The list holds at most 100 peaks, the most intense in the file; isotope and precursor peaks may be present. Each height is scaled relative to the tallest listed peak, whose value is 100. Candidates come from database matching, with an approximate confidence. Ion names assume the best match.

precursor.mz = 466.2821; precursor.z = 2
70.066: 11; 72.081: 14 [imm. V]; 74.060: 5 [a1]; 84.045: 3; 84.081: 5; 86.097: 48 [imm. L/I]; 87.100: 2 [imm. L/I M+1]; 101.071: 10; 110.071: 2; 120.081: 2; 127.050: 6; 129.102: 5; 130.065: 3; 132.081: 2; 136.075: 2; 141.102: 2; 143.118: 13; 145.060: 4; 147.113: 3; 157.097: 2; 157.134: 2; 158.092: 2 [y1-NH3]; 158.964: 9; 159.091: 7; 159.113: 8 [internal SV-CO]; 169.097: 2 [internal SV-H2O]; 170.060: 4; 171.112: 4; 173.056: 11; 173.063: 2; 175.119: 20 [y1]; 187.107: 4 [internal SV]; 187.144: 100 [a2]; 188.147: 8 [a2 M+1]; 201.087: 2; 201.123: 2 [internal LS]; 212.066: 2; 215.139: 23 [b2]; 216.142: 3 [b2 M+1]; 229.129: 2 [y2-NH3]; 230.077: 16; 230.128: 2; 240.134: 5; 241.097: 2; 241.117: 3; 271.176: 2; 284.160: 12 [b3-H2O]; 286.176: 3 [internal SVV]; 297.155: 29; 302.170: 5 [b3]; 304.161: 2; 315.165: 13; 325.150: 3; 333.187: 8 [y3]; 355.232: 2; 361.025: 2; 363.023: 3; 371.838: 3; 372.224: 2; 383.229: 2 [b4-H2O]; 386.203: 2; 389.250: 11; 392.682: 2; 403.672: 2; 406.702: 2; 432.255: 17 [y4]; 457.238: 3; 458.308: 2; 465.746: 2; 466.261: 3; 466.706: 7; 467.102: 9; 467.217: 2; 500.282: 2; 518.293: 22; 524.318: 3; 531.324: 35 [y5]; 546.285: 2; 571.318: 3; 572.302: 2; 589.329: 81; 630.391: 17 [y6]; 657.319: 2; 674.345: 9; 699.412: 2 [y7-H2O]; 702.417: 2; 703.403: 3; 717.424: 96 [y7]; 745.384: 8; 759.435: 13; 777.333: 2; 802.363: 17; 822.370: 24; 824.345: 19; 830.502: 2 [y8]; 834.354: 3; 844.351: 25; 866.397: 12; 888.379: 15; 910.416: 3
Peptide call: TLSVVVSAR, probability 99%
PTMs: none; Bond coverage: 7 of 8; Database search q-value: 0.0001; Protein: Uncharacterized protein (NVIE_028180, A0A060HVK9); Residues whose order the peaks leave open: S7-A8

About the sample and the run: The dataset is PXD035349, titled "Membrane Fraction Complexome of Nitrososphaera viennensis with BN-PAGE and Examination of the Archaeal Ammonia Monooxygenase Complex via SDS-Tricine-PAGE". Species: Nitrososphaera viennensis EN76. Recorded for this sample: strain: EN76; material: membrane fraction; medium: freshwater medium with ammonium chloride and pyruvate; setting: continuous bioreactor culture; extract: n-dodecyl-beta-D-maltoside solubilised membrane proteins, gel bands. Enzyme: trypsin. The measurements were made on Q Exactive HF. The peak lists were processed by MaxQuant, which moves fragments of known charge to their 1+ m/z.